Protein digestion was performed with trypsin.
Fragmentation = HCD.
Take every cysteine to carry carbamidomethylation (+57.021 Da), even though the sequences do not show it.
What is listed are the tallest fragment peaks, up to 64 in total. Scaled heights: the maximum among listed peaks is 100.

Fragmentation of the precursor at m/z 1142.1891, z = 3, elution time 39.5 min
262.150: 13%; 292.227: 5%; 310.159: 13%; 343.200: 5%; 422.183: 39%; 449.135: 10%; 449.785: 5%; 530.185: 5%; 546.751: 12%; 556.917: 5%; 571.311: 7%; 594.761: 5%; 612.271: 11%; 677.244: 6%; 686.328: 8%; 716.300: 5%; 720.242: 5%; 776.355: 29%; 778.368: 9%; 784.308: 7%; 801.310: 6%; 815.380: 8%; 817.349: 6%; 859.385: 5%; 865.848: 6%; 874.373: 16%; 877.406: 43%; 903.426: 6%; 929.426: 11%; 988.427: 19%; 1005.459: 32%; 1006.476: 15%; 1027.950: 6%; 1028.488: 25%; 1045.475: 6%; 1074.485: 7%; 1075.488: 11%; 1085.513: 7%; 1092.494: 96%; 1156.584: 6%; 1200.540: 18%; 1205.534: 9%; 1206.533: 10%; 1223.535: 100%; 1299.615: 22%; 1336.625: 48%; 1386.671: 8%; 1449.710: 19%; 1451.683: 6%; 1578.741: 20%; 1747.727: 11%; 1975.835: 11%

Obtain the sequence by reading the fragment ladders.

In neutral form, the 3+ precursor at m/z 1142.1891 has a mass of 3423.545 Da.

The y series goes from the C-terminus, and its starting value is water plus a proton (19.018):
y2 262.150: +243.132 = tentatively D + K, or R + S, order unknown
y3 422.183: +160.033 = C(+57.02)
y4 776.355: +354.172 = K(+226.08)
y5 877.406: +101.051 = T
y6 1005.459: +128.053 = Q
y7 1092.494: +87.035 = S
y8 1223.535: +131.041 = M
y9 1336.625: +113.090 = L/I
y10 1449.710: +113.085 = L/I
y11 1578.741: +129.031 = E
Mass difference, last y ion to MH+: 1845.81 = unidentified residues

With a proton (1.007) as the starting point, the b ladder from the N-terminus reads:
b ion 343.200: +342.193 = tentatively R + W, order unknown
b ion 571.311: +228.111 = tentatively D + L/I, or E + V, or M + P, order unknown
b ion 686.328: +115.017 = D
b ion 815.380: +129.052 = E
b ion 929.426: +114.046 = N
b ion 1028.488: +99.062 = V
b ion 1085.513: +57.025 = G
b ion 1200.540: +115.027 = D
b ion 1299.615: +99.075 = V
b ion 1747.727: +448.112 = unidentified residues
b ion 1975.835: +228.108 = tentatively D + L/I, or E + V, or M + P, order unknown

b 1747.727 plus y 1578.741 differs from the neutral mass plus two protons by 99.09 = V

The steps fix (342.193 Da)(228.111 Da)DENVGDV(448.112 Da)VELLMSQTK[Biotin]C(243.132 Da), where a mass stands for residues that they leave open. Leu and Ile weigh the same, so both are written L.

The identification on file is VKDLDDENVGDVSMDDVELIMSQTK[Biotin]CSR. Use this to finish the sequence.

342.193 = VKD (calculated 342.190)
228.111 = LD (calculated 228.111)
448.112 = SMDD (calculated 448.126)
243.132 = SR (calculated 243.133)
The peptide's calculated mass is 3423.530 Da.

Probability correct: 0.90
Explained peaks: 262.150 -> y2 | 422.183 -> y3 | 776.355 -> y4 | 877.406 -> y5 | 1005.459 -> y6 | 1092.494 -> y7 | 546.751 -> y7(2+) | 1223.535 -> y8 | 612.271 -> y8(2+) | 1336.625 -> y9 | 1449.710 -> y10 | 1578.741 -> y11 | 343.200 -> b3 | 571.311 -> b5 | 686.328 -> b6 | 815.380 -> b7 | 929.426 -> b8 | 1028.488 -> b9 | 1085.513 -> b10 | 1200.540 -> b11 | 1299.615 -> b12 | 1747.727 -> b16 | 874.373 -> b16(2+) | 1975.835 -> b18 | 988.427 -> b18(2+) | 859.385 -> y5-H2O | 1074.485 -> y7-H2O | 1205.534 -> y8-H2O | 865.848 -> b16-NH3(2+) | 449.135 -> internal SMDD | 1206.533 -> y8-H2O isotope